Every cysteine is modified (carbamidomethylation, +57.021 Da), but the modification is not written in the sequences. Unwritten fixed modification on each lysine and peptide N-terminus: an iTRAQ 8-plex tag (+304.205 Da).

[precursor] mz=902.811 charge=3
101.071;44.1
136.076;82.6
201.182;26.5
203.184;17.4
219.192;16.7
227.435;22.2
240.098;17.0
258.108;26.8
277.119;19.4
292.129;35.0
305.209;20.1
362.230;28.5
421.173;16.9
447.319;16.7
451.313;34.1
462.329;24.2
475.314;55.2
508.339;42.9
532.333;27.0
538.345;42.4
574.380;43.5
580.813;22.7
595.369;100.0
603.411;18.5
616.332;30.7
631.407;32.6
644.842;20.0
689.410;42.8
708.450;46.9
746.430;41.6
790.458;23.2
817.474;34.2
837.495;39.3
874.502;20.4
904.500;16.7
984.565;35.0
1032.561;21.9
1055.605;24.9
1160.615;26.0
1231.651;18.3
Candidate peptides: unidentified

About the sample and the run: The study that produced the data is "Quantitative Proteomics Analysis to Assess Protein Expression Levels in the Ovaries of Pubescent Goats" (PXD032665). This sample is of Capra hircus origin. The sample: strain: Anhui white goat; material: ovary; itraq mix: prepubertal and pubertal ovaries. Protease: trypsin. The spectra were recorded on Q Exactive HF.